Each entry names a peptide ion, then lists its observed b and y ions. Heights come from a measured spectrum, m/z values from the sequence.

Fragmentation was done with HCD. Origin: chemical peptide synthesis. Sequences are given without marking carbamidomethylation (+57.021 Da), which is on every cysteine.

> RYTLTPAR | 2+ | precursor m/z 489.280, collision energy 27
pk 175.119 100 "y(1)"
pk 318.179 3 "b(5) 2+"
pk 320.172 5 "b(2)"
pk 343.209 7 "y(3)"
pk 421.219 5 "b(3)"
pk 444.257 5 "y(4)"
pk 534.303 12 "b(4)"
pk 557.341 10 "y(5)"
pk 635.351 73 "b(5)"
pk 658.388 29 "y(6)"
pk 803.441 82 "b(7)"
pk 821.452 70 "y(7)"

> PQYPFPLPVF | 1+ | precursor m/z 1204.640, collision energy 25
pk 166.086 2 "y(1)"
pk 226.119 16 "b(2)"
pk 362.207 39 "y(3)"
pk 389.182 41 "b(3)"
pk 486.235 8 "b(4)"
pk 572.344 46 "y(5)"
pk 633.303 49 "b(5)"
pk 719.413 6 "y(6)"
pk 730.356 9 "b(6)"
pk 816.465 87 "y(7)"
pk 843.440 100 "b(7)"
pk 940.493 4 "b(8)"
pk 979.529 45 "y(8)"
pk 1039.561 43 "b(9)"
pk 1107.587 2 "y(9)"

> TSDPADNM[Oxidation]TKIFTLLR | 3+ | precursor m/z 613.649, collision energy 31
pk 175.119 3 "y(1)"
pk 189.087 13 "b(2)"
pk 288.203 1 "y(2)"
pk 304.114 6 "b(3)"
pk 401.287 1 "y(3)"
pk 502.335 4 "y(4)"
pk 626.858 9 "y(10) 2+"
pk 649.403 8 "y(5)"
pk 684.371 11 "y(11) 2+"
pk 719.890 15 "y(12) 2+"
pk 762.487 7 "y(6)"
pk 768.416 100 "y(13) 2+"
pk 825.930 27 "y(14) 2+"
pk 869.446 8 "y(15) 2+"
pk 890.582 2 "y(7)"
pk 991.630 2 "y(8)"

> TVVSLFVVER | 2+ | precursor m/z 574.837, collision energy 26
pk 175.119 2 "y(1)"
pk 201.123 70 "b(2)"
pk 300.192 15 "b(3)"
pk 304.162 3 "y(2)"
pk 381.729 2 "y(6) 2+"
pk 387.224 5 "b(4)"
pk 403.230 9 "y(3)"
pk 474.779 9 "y(8) 2+"
pk 500.308 3 "b(5)"
pk 502.298 16 "y(4)"
pk 647.376 2 "b(6)"
pk 649.367 44 "y(5)"
pk 762.451 17 "y(6)"
pk 849.483 64 "y(7)"
pk 948.551 100 "y(8)"

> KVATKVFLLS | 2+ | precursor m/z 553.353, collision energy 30
pk 106.050 14 "y(1)"
pk 219.134 83 "y(2)"
pk 228.171 46 "b(2)"
pk 299.208 20 "b(3)"
pk 314.213 6 "b(6) 2+"
pk 332.218 3 "y(3)"
pk 387.747 9 "b(7) 2+"
pk 400.255 40 "b(4)"
pk 444.289 77 "b(8) 2+"
pk 500.831 91 "b(9) 2+"
pk 528.350 17 "b(5)"
pk 627.419 31 "b(6)"
pk 706.450 11 "y(6)"
pk 774.487 51 "b(7)"
pk 807.497 17 "y(7)"
pk 878.535 94 "y(8)"
pk 887.571 100 "b(8)"
pk 977.603 37 "y(9)"
pk 1000.655 6 "b(9)"

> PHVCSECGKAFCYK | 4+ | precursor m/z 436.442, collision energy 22
pk 147.113 5 "y(1)"
pk 235.119 31 "b(2)"
pk 247.613 11 "b(4) 2+"
pk 291.129 2 "b(5) 2+"
pk 309.141 1 "y(4) 2+"
pk 310.176 3 "y(2)"
pk 334.187 8 "b(3)"
pk 344.660 2 "y(5) 2+"
pk 345.158 7 "y(8) 3+"
pk 355.650 8 "b(6) 2+"
pk 408.707 2 "y(6) 2+"
pk 417.183 4 "y(10) 3+"
pk 470.207 5 "y(3)"
pk 470.526 3 "y(11) 3+"
pk 494.218 16 "b(4)"
pk 503.549 3 "y(12) 3+"
pk 517.233 100 "y(8) 2+"
pk 528.224 2 "b(9) 2+"
pk 549.236 3 "y(13) 3+"
pk 563.742 2 "b(10) 2+"
pk 581.250 10 "b(5)"
pk 581.755 21 "y(9) 2+"
pk 617.275 10 "y(4)"
pk 625.271 42 "y(10) 2+"
pk 637.276 2 "b(11) 2+"
pk 688.312 9 "y(5)"
pk 705.286 6 "y(11) 2+"
pk 710.293 4 "b(6)"
pk 873.429 1 "y(7)"

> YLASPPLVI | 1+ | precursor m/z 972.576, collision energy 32
pk 231.170 3 "y(2)"
pk 277.155 5 "b(2)"
pk 348.192 2 "b(3)"
pk 435.224 1 "b(4)"
pk 441.307 10 "y(4)"
pk 532.277 2 "b(5)"
pk 538.360 100 "y(5)"
pk 625.392 2 "y(6)"
pk 629.329 1 "b(6)"
pk 742.413 3 "b(7)"
pk 841.482 3 "b(8)"

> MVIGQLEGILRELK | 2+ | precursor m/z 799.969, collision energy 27
pk 147.113 22 "y(1)"
pk 231.116 68 "b(2)"
pk 260.197 30 "y(2)"
pk 344.200 13 "b(3)"
pk 389.239 4 "y(3)"
pk 401.222 7 "b(4)"
pk 529.280 18 "b(5)"
pk 545.341 18 "y(4)"
pk 599.861 5 "y(10) 2+"
pk 605.852 7 "b(11) 2+"
pk 628.372 40 "y(11) 2+"
pk 642.364 11 "b(6)"
pk 658.425 19 "y(5)"
pk 670.374 26 "b(12) 2+"
pk 684.914 100 "y(12) 2+"
pk 726.916 5 "b(13) 2+"
pk 734.448 11 "y(13) 2+"
pk 771.407 9 "b(7)"
pk 828.530 44 "y(7)"
pk 941.512 7 "b(9)"
pk 957.573 43 "y(8)"
pk 1054.597 4 "b(10)"
pk 1070.657 36 "y(9)"
pk 1198.715 9 "y(10)"
pk 1210.698 7 "b(11)"
pk 1255.737 44 "y(11)"
pk 1339.740 19 "b(12)"
pk 1368.821 19 "y(12)"
pk 1452.824 15 "b(13)"

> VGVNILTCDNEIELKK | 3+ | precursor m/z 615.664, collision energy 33
pk 147.113 58 "y(1)"
pk 157.097 52 "b(2)"
pk 256.166 22 "b(3)"
pk 275.208 37 "y(2)"
pk 370.208 21 "b(4)"
pk 388.292 36 "y(3)"
pk 437.256 4 "y(7) 2+"
pk 483.293 18 "b(5)"
pk 517.334 34 "y(4)"
pk 574.784 35 "y(9) 2+"
pk 596.377 5 "b(6)"
pk 625.308 71 "y(10) 2+"
pk 630.419 27 "y(5)"
pk 681.850 100 "y(11) 2+"
pk 738.392 33 "y(12) 2+"
pk 759.461 18 "y(6)"
pk 795.414 54 "y(13) 2+"
pk 844.948 7 "y(14) 2+"
pk 873.459 61 "y(15) 2+"
pk 988.531 36 "y(8)"
pk 1148.562 40 "y(9)"
pk 1215.567 5 "b(11)"
pk 1249.609 68 "y(10)"
pk 1362.693 34 "y(11)"

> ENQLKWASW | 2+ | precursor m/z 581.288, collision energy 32
pk 205.097 100 "y(1)"
pk 244.093 11 "b(2)"
pk 292.129 84 "y(2)"
pk 363.166 4 "y(3)"
pk 372.151 24 "b(3)"
pk 485.235 12 "b(4)"
pk 549.246 7 "y(4)"
pk 613.330 2 "b(5)"
pk 677.341 43 "y(5)"
pk 790.425 23 "y(6)"
pk 799.410 7 "b(6)"
pk 870.447 13 "b(7)"
pk 918.483 7 "y(7)"
pk 957.479 8 "b(8)"

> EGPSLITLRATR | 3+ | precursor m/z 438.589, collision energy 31
pk 175.119 6 "y(1)"
pk 308.698 3 "y(5) 2+"
pk 347.204 2 "y(3)"
pk 359.222 33 "y(6) 2+"
pk 415.764 100 "y(7) 2+"
pk 472.306 59 "y(8) 2+"
pk 515.822 89 "y(9) 2+"
pk 564.348 22 "y(10) 2+"
pk 592.859 10 "y(11) 2+"